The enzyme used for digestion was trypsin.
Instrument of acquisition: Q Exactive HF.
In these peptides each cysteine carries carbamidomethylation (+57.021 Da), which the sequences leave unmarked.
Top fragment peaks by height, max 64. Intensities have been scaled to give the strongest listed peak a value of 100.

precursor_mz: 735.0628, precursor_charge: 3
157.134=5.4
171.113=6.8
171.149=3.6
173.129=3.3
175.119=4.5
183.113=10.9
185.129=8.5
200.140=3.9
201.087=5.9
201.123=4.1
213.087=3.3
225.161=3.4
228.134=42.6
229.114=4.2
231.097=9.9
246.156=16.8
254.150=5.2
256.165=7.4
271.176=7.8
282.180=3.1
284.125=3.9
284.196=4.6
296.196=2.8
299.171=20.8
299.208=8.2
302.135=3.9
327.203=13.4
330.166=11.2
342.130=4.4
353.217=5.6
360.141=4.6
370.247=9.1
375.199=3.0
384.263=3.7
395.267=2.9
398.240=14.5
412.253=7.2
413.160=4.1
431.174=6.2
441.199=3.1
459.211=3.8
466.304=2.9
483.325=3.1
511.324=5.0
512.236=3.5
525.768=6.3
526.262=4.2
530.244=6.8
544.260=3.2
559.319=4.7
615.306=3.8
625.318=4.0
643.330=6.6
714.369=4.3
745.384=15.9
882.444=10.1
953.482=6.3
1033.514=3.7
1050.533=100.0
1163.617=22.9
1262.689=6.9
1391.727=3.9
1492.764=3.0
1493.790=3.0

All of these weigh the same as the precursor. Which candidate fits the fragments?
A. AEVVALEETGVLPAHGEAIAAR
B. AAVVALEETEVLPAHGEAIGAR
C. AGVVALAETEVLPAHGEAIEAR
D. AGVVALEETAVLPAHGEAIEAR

Which one? C, AGVVALAETEVLPAHGEAIEAR. A count of matched b and y ions gives 3 for A, 3 for B, 17 for C and 15 for D.

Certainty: 99%
Marked peaks:
175.12  y(1)
246.16  y(2)
375.20  y(3)
559.32  y(5)
745.38  y(7)
882.44  y(8)
953.48  y(9)
1050.53  y(10)
525.77  y(10)++
1163.62  y(11)
1262.69  y(12)
1391.73  y(13)
1492.76  y(14)
228.13  b(3)
327.20  b(4)
398.24  b(5)
511.32  b(6)
1033.51  y(10)-NH3
200.14  a(3)
299.21  a(4)
370.25  a(5)
157.13  internal-AL-CO
171.11  internal-VA
185.13  internal-AL
201.09  internal-AE
213.09  internal-ET-H2O
231.10  internal-ET
256.17  internal-GVV
282.18  internal-LPA
284.13  internal-AET-H2O
284.20  internal-VAL
302.14  internal-AET
330.17  internal-TEV
342.13  internal-ETE-H2O
360.14  internal-ETE
431.17  internal-AETE
459.21  internal-ETEV